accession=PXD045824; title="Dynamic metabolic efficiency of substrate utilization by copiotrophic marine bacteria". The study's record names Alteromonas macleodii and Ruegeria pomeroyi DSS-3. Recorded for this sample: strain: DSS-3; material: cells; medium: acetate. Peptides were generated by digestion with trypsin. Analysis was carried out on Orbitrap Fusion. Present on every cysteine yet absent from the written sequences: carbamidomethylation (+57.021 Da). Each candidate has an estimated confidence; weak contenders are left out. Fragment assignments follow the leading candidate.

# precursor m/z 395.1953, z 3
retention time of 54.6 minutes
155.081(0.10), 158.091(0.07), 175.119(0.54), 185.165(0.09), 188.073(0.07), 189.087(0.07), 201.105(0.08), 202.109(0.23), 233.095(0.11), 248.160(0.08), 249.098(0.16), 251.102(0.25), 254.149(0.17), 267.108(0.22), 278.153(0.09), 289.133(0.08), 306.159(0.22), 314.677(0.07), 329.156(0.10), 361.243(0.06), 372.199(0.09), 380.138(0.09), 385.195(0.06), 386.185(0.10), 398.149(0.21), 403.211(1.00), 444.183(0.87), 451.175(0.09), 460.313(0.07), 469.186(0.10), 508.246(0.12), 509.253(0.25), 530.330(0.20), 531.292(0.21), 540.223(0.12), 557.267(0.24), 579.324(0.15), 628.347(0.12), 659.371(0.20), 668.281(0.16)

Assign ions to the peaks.
175.12 -> y1+ | 306.16 -> y2+ | 403.21 -> y3+ | 202.11 -> y3++ | 267.11 -> b2+ | 398.15 -> b3+ | 469.19 -> b4+ | 540.22 -> b5+ | 668.28 -> b7+ | 158.09 -> y1-NH3+ | 289.13 -> y2-NH3+ | 386.19 -> y3-NH3+ | 249.10 -> b2-H2O+ | 380.14 -> b3-H2O+ | 451.18 -> b4-H2O+

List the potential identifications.
EHMAAAGIPMR, 99%
Further peaks fit a co-eluting peptide: RGDDLPPGVMK/3 at m/z 395.54, with 278.15 -> y2+ | 329.16 -> b3+ | 444.18 -> b4+ | 531.29 -> y5+ | 557.27 -> b5+ | 628.35 -> y6+